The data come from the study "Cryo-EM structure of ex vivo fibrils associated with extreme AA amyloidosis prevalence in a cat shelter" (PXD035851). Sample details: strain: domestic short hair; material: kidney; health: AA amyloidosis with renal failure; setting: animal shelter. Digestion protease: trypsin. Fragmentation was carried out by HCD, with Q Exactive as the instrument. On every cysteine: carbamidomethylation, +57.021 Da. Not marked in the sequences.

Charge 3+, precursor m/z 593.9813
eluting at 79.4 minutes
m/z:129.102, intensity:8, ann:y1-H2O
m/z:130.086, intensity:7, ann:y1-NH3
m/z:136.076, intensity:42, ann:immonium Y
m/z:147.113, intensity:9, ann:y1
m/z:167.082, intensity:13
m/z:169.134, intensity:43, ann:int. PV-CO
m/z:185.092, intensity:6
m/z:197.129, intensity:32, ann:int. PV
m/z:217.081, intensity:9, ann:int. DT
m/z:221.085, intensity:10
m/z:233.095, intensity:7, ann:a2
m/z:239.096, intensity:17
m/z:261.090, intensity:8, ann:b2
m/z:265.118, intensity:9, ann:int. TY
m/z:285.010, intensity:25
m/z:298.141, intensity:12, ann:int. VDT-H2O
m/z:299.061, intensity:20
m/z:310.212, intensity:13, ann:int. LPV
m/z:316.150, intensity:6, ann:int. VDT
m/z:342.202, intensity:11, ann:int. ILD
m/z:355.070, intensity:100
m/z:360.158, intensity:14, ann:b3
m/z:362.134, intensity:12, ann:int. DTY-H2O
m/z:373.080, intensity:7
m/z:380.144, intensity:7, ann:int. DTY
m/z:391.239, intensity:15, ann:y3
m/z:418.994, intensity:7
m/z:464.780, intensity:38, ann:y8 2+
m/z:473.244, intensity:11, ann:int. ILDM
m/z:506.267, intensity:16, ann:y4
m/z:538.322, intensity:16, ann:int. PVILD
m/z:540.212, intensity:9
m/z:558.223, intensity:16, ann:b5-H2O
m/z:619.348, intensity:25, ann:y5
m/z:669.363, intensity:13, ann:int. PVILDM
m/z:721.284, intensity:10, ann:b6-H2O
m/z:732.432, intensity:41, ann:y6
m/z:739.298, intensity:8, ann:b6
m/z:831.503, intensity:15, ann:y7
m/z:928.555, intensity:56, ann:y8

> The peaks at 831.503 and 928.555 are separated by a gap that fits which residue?
The gap is 97.052, which matches proline (P), residue mass 97.053.

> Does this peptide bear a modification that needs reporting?
No reportable modification.

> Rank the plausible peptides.
EMVDTYLPVILDMIK
Estimated probability: 99%